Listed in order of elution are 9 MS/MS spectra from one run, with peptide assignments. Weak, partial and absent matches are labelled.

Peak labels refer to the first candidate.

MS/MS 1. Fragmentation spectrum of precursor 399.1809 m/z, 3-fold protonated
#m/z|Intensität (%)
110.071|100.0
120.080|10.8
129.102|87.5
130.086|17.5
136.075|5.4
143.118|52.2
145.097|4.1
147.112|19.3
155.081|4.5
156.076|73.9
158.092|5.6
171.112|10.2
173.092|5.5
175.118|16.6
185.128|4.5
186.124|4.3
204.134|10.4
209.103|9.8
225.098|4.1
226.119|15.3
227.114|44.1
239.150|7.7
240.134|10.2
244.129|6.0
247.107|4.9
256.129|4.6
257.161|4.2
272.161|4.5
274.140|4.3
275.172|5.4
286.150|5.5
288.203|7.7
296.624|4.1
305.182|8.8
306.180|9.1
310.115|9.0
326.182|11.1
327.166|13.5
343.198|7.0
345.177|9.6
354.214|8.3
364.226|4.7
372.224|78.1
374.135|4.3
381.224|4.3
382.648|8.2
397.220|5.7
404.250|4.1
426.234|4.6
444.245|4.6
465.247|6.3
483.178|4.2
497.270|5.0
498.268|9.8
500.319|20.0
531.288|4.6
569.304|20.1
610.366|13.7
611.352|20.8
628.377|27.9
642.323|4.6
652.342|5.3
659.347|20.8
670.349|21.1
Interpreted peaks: 147.112 = y1 +K | 204.134 = y2 +G | 305.182 = y3 +T | 404.250 = y4 +V | 310.115 = b3 +DGH | 129.102 = y1-H2O | 130.086 = y1-NH3 | 186.124 = y2-H2O | 110.071 = imm H
Sequences that fit:
  DGHAC(cam)NHVTGK | 99%
Organism: Homo sapiens

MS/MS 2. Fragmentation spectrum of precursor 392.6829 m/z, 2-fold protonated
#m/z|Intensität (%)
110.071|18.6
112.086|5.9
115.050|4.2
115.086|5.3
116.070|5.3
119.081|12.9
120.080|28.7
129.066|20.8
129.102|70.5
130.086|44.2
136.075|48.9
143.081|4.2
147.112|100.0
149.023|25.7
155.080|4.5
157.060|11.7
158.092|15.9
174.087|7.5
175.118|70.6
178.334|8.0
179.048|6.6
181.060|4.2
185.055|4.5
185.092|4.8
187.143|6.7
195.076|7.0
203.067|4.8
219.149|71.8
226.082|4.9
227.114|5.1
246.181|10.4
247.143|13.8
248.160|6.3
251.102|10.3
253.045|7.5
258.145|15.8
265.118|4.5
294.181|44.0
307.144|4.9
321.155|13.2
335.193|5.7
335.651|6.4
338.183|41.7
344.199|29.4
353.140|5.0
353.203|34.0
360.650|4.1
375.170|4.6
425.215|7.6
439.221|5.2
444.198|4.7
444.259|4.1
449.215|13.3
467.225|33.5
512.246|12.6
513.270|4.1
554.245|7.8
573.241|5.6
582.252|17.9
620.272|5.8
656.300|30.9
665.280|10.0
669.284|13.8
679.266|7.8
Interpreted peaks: 175.118 = y1 +R | 338.183 = y2 +Y | 425.215 = y3 +S | 512.246 = y4 +S | 656.300 = y6 +GS | 129.066 = b2 +GA | 321.155 = y2-NH3 | 582.252 = y5-NH3 | 158.092 = a3 | 112.086 = imm R-NH3 | 136.075 = imm Y
Sequences that fit:
  GAGSSSYR | 99%
Organism: Homo sapiens

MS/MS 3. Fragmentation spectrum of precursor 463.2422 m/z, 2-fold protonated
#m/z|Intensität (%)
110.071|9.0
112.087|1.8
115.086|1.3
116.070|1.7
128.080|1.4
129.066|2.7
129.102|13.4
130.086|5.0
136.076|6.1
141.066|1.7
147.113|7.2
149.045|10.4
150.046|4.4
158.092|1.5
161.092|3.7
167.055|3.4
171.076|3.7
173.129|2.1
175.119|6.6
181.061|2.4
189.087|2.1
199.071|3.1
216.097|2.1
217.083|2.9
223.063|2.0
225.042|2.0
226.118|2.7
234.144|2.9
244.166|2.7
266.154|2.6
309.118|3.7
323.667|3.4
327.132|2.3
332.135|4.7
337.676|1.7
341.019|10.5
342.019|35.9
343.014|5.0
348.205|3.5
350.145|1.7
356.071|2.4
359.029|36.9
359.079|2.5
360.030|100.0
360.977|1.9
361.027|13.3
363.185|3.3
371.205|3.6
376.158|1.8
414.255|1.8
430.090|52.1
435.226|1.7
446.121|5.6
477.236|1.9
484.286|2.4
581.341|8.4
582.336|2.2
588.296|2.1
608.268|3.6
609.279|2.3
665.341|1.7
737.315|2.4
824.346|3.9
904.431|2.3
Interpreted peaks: 147.113 = y1 +K | 234.144 = y2 +S | 371.205 = y3 +H | 484.286 = y4 +L | 581.341 = y5 +P | 217.083 = b2 +ES | 129.102 = y1-H2O | 130.086 = y1-NH3 | 199.071 = b2-H2O | 327.132 = b3-H2O | 189.087 = a2 | 110.071 = imm H
Sequences that fit:
  ESQPLHSK | 90%
Organism: Homo sapiens
Probably mixed in: TSEMNTDK, 2+, precursor 463.20. Ions: 363.185 = y3 | 608.268 = y5 | 737.315 = y6 | 824.346 = y7

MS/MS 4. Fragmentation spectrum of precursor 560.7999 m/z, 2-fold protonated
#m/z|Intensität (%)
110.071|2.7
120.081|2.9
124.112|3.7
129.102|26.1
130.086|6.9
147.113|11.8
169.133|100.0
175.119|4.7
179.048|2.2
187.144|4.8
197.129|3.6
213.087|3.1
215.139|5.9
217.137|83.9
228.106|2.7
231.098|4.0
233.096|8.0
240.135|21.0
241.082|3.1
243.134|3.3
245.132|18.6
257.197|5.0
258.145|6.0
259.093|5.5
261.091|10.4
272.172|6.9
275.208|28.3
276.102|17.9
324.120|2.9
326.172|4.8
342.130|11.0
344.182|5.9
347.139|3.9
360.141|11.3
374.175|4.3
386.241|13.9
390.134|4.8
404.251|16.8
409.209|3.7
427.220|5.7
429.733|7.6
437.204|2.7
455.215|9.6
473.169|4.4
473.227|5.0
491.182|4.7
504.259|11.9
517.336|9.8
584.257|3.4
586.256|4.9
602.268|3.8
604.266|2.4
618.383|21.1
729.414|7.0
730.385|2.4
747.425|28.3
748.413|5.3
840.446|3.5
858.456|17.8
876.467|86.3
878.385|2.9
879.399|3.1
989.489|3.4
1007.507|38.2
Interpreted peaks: 147.113 = y1 +K | 404.251 = y3 +KE | 517.336 = y4 +I | 618.383 = y5 +T | 747.425 = y6 +E | 261.091 = b2 +ME | 374.175 = b3 +L | 604.266 = b5 +ET | 129.102 = y1-H2O | 130.086 = y1-NH3 | 258.145 = y2-H2O | 386.241 = y3-H2O | 729.414 = y6-H2O | 586.256 = b5-H2O | 233.096 = a2
Sequences that fit:
  MELETIKEK | 98%
Organism: Homo sapiens

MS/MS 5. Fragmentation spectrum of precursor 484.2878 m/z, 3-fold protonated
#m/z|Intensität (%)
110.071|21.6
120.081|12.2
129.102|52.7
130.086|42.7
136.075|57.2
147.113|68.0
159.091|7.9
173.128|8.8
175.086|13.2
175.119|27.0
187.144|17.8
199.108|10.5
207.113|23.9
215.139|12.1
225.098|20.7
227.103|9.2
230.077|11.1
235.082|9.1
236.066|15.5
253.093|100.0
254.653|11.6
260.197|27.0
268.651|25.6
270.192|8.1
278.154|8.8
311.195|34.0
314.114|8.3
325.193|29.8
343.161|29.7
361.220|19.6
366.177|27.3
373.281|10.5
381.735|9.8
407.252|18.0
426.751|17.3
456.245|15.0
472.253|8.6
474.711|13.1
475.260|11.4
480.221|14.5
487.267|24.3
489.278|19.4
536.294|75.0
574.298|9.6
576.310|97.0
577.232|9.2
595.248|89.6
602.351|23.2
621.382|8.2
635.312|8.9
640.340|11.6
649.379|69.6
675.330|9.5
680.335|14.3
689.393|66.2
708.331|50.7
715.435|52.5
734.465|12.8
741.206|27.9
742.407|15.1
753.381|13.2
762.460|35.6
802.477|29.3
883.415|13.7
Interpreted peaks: 175.119 = y1 +R | 361.220 = y3 +SV | 489.278 = y4 +Q | 576.310 = y5 +S | 689.393 = y6 +L | 802.477 = y7 +L | 270.192 = b2 +LR | 407.252 = b3 +H | 536.294 = b4 +E | 268.651 = b4++ | 649.379 = b5 +I | 325.193 = b5++ | 762.460 = b6 +L | 381.735 = b6++ | 472.253 = y4-NH3 | 621.382 = a5 | 734.465 = a6 | 110.071 = imm H
Sequences that fit:
  LRHEILLSQSVR | 99%
Organism: Homo sapiens
Probably mixed in: DHINDIIK, 2+, precursor 484.26. Ions: 147.113 = y1 | 253.093 = b2 | 260.197 = y2 | 366.177 = b3 | 373.281 = y3 | 480.221 = b4 | 595.248 = b5 | 602.351 = y5 | 708.331 = b6 | 715.435 = y6

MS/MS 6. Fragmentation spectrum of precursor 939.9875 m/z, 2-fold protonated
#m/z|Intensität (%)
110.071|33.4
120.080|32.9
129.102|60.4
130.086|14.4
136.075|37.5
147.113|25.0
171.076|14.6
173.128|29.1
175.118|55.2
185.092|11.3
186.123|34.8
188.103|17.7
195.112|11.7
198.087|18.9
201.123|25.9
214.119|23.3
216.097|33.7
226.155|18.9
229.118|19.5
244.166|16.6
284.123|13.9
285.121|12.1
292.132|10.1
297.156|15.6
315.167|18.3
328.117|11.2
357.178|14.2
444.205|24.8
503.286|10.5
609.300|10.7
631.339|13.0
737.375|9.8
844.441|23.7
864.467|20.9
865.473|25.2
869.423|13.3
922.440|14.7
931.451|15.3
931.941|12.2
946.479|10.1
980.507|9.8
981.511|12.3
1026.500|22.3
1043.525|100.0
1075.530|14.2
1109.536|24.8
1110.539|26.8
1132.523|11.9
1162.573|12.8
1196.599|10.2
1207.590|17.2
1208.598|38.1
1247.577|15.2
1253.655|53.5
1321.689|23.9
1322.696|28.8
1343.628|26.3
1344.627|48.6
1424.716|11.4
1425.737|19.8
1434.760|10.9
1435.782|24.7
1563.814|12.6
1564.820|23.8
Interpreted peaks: 175.118 = y1 +R | 946.479 = y8 | 1043.525 = y9 +P | 1253.655 = y11 +PL | 1424.716 = y13 +GN | 226.155 = b2 +KP | 1026.500 = y9-NH3 | 609.300 = b6-NH3 | 844.441 = b16-NH3++ | 120.080 = imm F
Sequences that fit:
  KPTQGNPLPPQIFNGDR | 80%

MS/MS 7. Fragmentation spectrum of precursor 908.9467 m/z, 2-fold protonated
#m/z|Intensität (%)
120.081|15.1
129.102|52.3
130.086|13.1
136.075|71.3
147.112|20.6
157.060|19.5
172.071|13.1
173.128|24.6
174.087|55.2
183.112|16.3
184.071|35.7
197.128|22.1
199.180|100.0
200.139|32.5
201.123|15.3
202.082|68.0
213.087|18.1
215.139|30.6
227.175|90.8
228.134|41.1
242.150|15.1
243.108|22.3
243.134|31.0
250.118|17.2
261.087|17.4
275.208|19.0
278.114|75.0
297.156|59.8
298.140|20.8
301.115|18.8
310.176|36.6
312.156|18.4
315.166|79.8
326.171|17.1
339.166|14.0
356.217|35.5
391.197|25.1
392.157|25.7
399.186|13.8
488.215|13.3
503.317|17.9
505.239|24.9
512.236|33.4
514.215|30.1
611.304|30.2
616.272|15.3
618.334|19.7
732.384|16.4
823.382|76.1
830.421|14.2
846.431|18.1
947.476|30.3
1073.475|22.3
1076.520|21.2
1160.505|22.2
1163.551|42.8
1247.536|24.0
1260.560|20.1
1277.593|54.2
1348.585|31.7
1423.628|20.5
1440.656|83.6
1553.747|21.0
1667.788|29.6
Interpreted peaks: 147.112 = y1 +K | 310.176 = y2 +Y | 512.236 = y4 +SD | 611.304 = y5 +V | 823.382 = y7 +PD | 1073.475 = y9 +YS | 1160.505 = y10 +S | 1247.536 = y11 +S | 1348.585 = y12 +T | 227.175 = b2 +LL | 356.217 = b3 +E | 129.102 = y1-H2O | 130.086 = y1-NH3 | 199.180 = a2 | 312.156 = PDV internal | 399.186 = SPDV internal | 514.215 = PDVSD internal | 136.075 = imm Y
Sequences that fit:
  LLELTSSYSPDVSDYK | 99%
Organism: Homo sapiens

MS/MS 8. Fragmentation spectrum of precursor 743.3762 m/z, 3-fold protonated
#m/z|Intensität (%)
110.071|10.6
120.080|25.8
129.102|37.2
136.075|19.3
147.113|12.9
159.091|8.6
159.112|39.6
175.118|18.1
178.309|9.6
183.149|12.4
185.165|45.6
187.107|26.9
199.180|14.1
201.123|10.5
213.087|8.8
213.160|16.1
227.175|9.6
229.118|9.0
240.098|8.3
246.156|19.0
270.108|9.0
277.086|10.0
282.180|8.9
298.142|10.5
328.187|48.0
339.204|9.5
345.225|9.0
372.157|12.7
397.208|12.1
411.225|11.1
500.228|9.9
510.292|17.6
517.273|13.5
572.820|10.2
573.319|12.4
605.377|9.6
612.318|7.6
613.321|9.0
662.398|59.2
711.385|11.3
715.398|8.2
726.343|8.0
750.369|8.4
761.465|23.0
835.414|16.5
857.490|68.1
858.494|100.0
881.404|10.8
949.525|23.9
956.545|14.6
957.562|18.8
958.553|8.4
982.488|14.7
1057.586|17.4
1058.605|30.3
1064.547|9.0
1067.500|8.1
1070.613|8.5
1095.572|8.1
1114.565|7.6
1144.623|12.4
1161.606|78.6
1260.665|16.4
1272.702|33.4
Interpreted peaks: 175.118 = y1 +R | 345.225 = y3 +IG | 605.377 = y5 +FI | 662.398 = y6 +G | 761.465 = y7 +V | 949.525 = y9 +GM | 1064.547 = y10 +D | 1161.606 = y11 +P | 1260.665 = y12 +V | 187.107 = b2 +SV | 1067.500 = b9 | 159.112 = a2 | 270.108 = PDG internal | 120.080 = imm F | 136.075 = imm Y
Sequences that fit:
  SVMTEEYKVPDGMVGFIIGR | 99%
Organism: Homo sapiens

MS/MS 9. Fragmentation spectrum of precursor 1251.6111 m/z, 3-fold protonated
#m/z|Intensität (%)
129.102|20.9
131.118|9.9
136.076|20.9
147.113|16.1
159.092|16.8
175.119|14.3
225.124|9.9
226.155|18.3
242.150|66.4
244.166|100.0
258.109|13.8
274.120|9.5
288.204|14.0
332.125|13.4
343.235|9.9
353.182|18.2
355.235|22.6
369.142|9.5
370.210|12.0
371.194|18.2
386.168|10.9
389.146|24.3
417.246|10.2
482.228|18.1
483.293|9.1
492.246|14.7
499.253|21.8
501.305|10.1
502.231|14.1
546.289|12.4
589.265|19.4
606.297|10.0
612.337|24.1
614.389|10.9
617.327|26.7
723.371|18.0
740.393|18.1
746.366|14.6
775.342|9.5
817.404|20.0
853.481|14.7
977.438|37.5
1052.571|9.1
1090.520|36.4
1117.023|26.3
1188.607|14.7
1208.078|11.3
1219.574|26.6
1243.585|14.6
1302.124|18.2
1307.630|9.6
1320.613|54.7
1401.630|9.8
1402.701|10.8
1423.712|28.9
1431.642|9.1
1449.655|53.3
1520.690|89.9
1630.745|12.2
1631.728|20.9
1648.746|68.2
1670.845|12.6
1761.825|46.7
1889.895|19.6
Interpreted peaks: 147.113 = y1 +K | 244.166 = y2 +P | 343.235 = y3 +V | 501.305 = y5 +SA | 614.389 = y6 +I | 1188.607 = y10 | 1423.712 = y26++ | 129.102 = y1-H2O | 226.155 = y2-H2O | 483.293 = y5-H2O | 242.150 = y5-H2O++ | 332.125 = b3-H2O | 389.146 = b4-H2O | 502.231 = b5-H2O | 589.265 = b6-H2O | 775.342 = b7-H2O | 606.297 = PNLSGH internal | 136.076 = imm Y | 159.092 = imm W
Sequences that fit:
  EGYGLSWNPNLSGHLLSASDDHTIC(cam)LWDISAVPK | 60%

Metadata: Sample source (organism): Homo sapiens. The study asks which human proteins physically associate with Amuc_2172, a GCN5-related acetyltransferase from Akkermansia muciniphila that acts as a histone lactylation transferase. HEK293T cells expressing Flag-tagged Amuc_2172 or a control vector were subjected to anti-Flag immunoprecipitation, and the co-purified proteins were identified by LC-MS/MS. Sample conditions: strain: HEK293T; material: cells; genotype: control vector; treatment: control (empty vector); extract: anti-Flag immunoprecipitation. The enzyme used for digestion was trypsin. For these measurements the instrument was Orbitrap Fusion Lumos and fragmentation was done by HCD.